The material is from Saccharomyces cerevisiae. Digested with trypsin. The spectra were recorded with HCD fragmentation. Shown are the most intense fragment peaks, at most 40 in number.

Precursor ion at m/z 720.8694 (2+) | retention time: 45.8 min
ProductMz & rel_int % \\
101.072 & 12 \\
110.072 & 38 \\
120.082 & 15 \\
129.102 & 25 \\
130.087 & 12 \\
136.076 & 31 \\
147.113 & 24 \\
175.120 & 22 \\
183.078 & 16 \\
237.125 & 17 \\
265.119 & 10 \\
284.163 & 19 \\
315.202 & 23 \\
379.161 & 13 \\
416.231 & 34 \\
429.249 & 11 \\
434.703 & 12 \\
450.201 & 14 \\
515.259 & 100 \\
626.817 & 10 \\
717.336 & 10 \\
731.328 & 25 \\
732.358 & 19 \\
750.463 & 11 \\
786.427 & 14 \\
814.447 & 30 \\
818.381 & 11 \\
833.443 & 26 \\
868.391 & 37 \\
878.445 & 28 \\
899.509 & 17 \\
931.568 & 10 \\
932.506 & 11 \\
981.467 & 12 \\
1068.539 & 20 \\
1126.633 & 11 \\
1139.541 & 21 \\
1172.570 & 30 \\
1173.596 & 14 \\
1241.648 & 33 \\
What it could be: {"STIASLHTDPNER": "good"}
Formula: C59H97N19O23; Calculated mass: 1439.7005 Da; Precursor mass error: +16.5 ppm; Explained intensity: 35%; Cleavages seen: 7 of 12; Protein: MICOS subunit MIC26 (MIC26, P50087); Protein's organism: Saccharomyces cerevisiae; Termini: one end was not made by the enzyme; Order taken from the database: S1-T2, A4-S5, T8-D9, P10-E12
Fragment annotation: 175.12 (y1+); 515.26 (y4+); 731.33 (y6+); 868.39 (y7+); 434.70 (y7++); 981.47 (y8+); 1139.54 (y10+); 626.82 (y11++); 284.16 (b3-H2O+); 110.07 (imm. H)